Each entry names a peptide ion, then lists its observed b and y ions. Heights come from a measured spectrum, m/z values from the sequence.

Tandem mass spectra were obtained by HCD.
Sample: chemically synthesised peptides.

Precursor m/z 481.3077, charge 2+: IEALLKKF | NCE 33
(166.086,100) "y(1)"
(243.134,74) "b(2)"
(294.181,43) "y(2)"
(314.171,54) "b(3)"
(360.244,11) "y(6)++"
(422.276,36) "y(3)"
(427.255,15) "b(4)"
(535.360,19) "y(4)"
(648.444,19) "y(5)"
(719.481,62) "y(6)"
(848.524,39) "y(7)"

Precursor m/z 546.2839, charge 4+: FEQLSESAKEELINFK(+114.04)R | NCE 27
(175.119,6) "y(1)"
(277.118,30) "b(2)"
(282.666,7) "y(3)++"
(339.688,11) "y(4)++"
(388.212,1) "y(8)+++"
(396.230,6) "y(5)++"
(405.177,16) "b(3)"
(417.257,19) "y(2)"
(518.261,8) "b(4)"
(555.625,3) "y(13)+++"
(564.325,36) "y(3)"
(575.275,6) "b(10)++"
(593.320,3) "y(14)+++"
(605.293,5) "b(5)"
(636.006,6) "y(15)+++"
(639.796,32) "b(11)++"
(645.862,2) "y(9)++"
(678.368,100) "y(4)"
(679.020,3) "y(16)+++"
(681.380,3) "y(10)++"
(696.338,11) "b(12)++"
(724.896,11) "y(11)++"
(734.336,1) "b(6)"
(789.418,6) "y(12)++"
(791.452,11) "y(5)"
(821.368,1) "b(7)"
(832.934,23) "y(13)++"
(889.476,6) "y(14)++"
(892.405,2) "b(8)"
(904.536,2) "y(6)"
(1033.579,1) "y(7)"
(1149.542,2) "b(10)"
(1162.621,1) "y(8)"
(1278.585,13) "b(11)"
(1391.669,5) "b(12)"

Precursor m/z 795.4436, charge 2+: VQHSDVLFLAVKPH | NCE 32
(156.077,27) "y(1)"
(228.134,8) "b(2)"
(253.130,100) "y(2)"
(365.193,20) "b(3)"
(381.224,21) "y(3)"
(452.225,5) "b(4)"
(463.740,1) "b(8)++"
(480.293,5) "y(4)"
(551.330,10) "y(5)"
(567.252,14) "b(5)"
(613.351,1) "y(11)++"
(664.414,8) "y(6)"
(666.321,18) "b(6)"
(681.880,36) "y(12)++"
(717.909,2) "b(13)++"
(745.909,2) "y(13)++"
(779.405,14) "b(7)"
(811.482,9) "y(7)"
(924.567,6) "y(8)"
(926.473,17) "b(8)"
(1023.635,3) "y(9)"
(1039.557,12) "b(9)"
(1110.594,20) "b(10)"
(1138.662,5) "y(10)"
(1209.663,10) "b(11)"
(1225.694,10) "y(11)"
(1337.758,3) "b(12)"
(1362.753,8) "y(12)"

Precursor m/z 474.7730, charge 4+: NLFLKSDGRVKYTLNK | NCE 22
(147.113,3) "y(1)"
(228.134,9) "b(2)"
(360.217,19) "y(9)+++"
(375.203,3) "b(3)"
(427.570,4) "y(11)+++"
(470.268,12) "y(12)+++"
(474.602,23) "b(12)+++"
(507.963,12) "y(13)+++"
(539.822,5) "y(9)++"
(556.986,100) "y(14)+++"
(583.993,3) "b(15)+++"
(594.681,16) "y(15)+++"
(640.852,5) "y(11)++"
(704.899,3) "y(12)++"
(818.441,3) "b(7)"

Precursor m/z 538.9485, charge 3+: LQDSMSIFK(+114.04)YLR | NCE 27
(175.119,22) "y(1)"
(242.150,38) "b(2)"
(288.203,17) "y(2)"
(347.206,10) "y(4)++"
(357.177,8) "b(3)"
(420.740,56) "y(5)++"
(444.209,3) "b(4)"
(451.266,56) "y(3)"
(477.282,13) "y(6)++"
(520.798,8) "y(7)++"
(575.249,4) "b(5)"
(586.318,10) "y(8)++"
(629.834,7) "y(9)++"
(662.281,15) "b(6)"
(687.348,53) "y(10)++"
(693.404,59) "y(4)"
(751.377,21) "y(11)++"
(775.365,7) "b(7)"
(840.473,100) "y(5)"
(953.557,22) "y(6)"
(1040.589,29) "y(7)"
(1171.629,3) "y(8)"
(1258.661,3) "y(9)"

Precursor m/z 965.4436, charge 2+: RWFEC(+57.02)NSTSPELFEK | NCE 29
(147.113,39) "y(1)"
(276.155,52) "y(2)"
(343.188,4) "b(2)"
(423.224,61) "y(3)"
(490.256,7) "b(3)"
(536.308,43) "y(4)"
(619.299,15) "b(4)"
(665.350,7) "y(5)"
(697.793,15) "b(11)++"
(754.335,9) "b(12)++"
(762.403,46) "y(6)"
(827.870,4) "b(13)++"
(849.435,15) "y(7)"
(892.391,7) "b(14)++"
(893.372,13) "b(6)"
(950.483,11) "y(8)"
(980.404,13) "b(7)"
(1081.452,26) "b(8)"
(1168.484,100) "b(9)"
(1311.589,7) "y(11)"
(1394.579,83) "b(11)"
(1507.663,50) "b(12)"
(1654.732,24) "b(13)"
(1773.779,4) "y(14)"
(1783.774,20) "b(14)"

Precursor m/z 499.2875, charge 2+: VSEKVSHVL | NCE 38
(132.102,10) "y(1)"
(187.108,39) "b(2)"
(231.170,31) "y(2)"
(341.716,12) "y(6)++"
(368.229,30) "y(3)"
(384.206,38) "b(7)++"
(406.237,4) "y(7)++"
(433.740,3) "b(8)++"
(444.245,20) "b(4)"
(449.753,22) "y(8)++"
(455.261,48) "y(4)"
(543.314,14) "b(5)"
(554.330,27) "y(5)"
(630.346,16) "b(6)"
(682.425,31) "y(6)"
(767.405,100) "b(7)"
(811.467,12) "y(7)"
(898.499,27) "y(8)"

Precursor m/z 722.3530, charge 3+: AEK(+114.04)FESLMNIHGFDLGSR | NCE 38
(175.119,16) "y(1)"
(201.087,11) "b(2)"
(262.151,2) "y(2)"
(319.172,8) "y(3)"
(376.190,1) "y(7)++"
(432.257,77) "y(4)"
(443.225,31) "b(3)"
(444.720,32) "y(8)++"
(547.283,12) "y(5)"
(558.283,7) "y(10)++"
(590.293,3) "b(4)"
(623.803,10) "y(11)++"
(680.346,4) "y(12)++"
(694.352,17) "y(6)"
(723.862,8) "y(13)++"
(751.373,100) "y(7)"
(788.383,10) "y(14)++"
(861.917,8) "y(15)++"
(888.432,93) "y(8)"
(919.452,2) "b(7)"
(1001.516,20) "y(9)"
(1115.559,29) "y(10)"
(1246.600,16) "y(11)"
(1359.684,3) "y(12)"
(1446.716,4) "y(13)"
(1575.758,2) "y(14)"

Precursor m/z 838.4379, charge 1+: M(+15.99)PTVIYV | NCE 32
(245.095,100) "b(2)"
(281.150,30) "y(2)"
(346.143,38) "b(3)"
(394.234,4) "y(3)"
(445.212,76) "b(4)"
(558.296,54) "b(5)"
(691.403,2) "y(6)"
(721.359,6) "b(6)"

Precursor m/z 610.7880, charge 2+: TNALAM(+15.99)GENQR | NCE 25
(175.119,4) "y(1)"
(216.098,37) "b(2)"
(287.135,70) "b(3)"
(303.178,3) "y(2)"
(400.219,20) "b(4)"
(411.182,7) "y(7)++"
(417.220,12) "y(3)"
(467.724,8) "y(8)++"
(471.256,12) "b(5)"
(503.243,19) "y(9)++"
(546.263,5) "y(4)"
(560.264,4) "y(10)++"
(603.284,40) "y(5)"
(618.292,6) "b(6)"
(750.320,48) "y(6)"
(804.356,5) "b(8)"
(821.357,100) "y(7)"
(918.399,1) "b(9)"
(934.441,38) "y(8)"
(1005.478,29) "y(9)"
(1046.457,2) "b(10)"

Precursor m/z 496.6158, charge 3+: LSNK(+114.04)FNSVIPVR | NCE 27
(175.119,8) "y(1)"
(186.124,8) "y(3)++"
(201.123,11) "b(2)"
(242.666,6) "y(4)++"
(274.187,2) "y(2)"
(371.240,100) "y(3)"
(409.711,4) "b(6)++"
(453.227,7) "b(7)++"
(484.324,79) "y(4)"
(557.304,6) "b(4)"
(583.393,22) "y(5)"
(644.362,2) "y(10)++"
(670.425,21) "y(6)"
(704.373,7) "b(5)"
(784.468,10) "y(7)"
(818.416,4) "b(6)"
(905.448,13) "b(7)"
(931.536,3) "y(8)"
(1004.516,13) "b(8)"

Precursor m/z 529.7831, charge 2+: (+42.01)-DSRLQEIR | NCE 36
(175.119,16) "y(1)"
(288.203,34) "y(2)"
(401.178,3) "b(3)"
(417.246,3) "y(3)"
(451.264,100) "y(7)++"
(514.262,1) "b(4)"
(545.304,7) "y(4)"
(642.321,4) "b(5)"
(658.388,11) "y(5)"
(771.363,14) "b(6)"

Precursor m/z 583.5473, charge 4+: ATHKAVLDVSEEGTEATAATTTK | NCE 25
(147.113,4) "y(1)"
(173.092,14) "b(2)"
(248.160,6) "y(2)"
(296.669,2) "y(6)++"
(347.193,16) "y(7)++"
(349.208,10) "y(3)"
(361.221,14) "b(7)++"
(382.711,8) "y(8)++"
(418.735,20) "b(8)++"
(447.232,4) "y(9)++"
(450.256,29) "y(4)"
(468.269,29) "b(9)++"
(480.244,6) "b(14)+++"
(511.785,10) "b(10)++"
(521.293,75) "y(5)"
(523.258,4) "b(15)+++"
(546.937,4) "b(16)+++"
(576.306,24) "b(11)++"
(580.620,10) "b(17)+++"
(592.330,96) "y(6)"
(608.352,12) "b(6)"
(640.828,25) "b(12)++"
(669.338,45) "b(13)++"
(693.378,100) "y(7)"
(719.862,41) "b(14)++"
(720.366,31) "y(21)+++"
(721.436,8) "b(7)"
(764.415,63) "y(8)"
(784.384,59) "b(15)++"
(819.902,24) "b(16)++"
(836.462,12) "b(8)"
(862.415,6) "y(17)++"
(870.426,6) "b(17)++"
(893.457,18) "y(9)"
(935.531,12) "b(9)"
(1022.563,4) "b(10)"

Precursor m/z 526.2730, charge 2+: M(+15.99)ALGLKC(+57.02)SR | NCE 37
(175.119,8) "y(1)"
(219.080,28) "b(2)"
(262.151,6) "y(2)"
(275.642,3) "y(4)++"
(332.164,14) "b(3)"
(360.695,18) "y(6)++"
(389.185,3) "b(4)"
(417.237,30) "y(7)++"
(422.182,22) "y(3)"
(452.755,12) "y(8)++"
(550.277,34) "y(4)"
(663.361,16) "y(5)"
(720.382,100) "y(6)"
(833.466,41) "y(7)"
(904.503,11) "y(8)"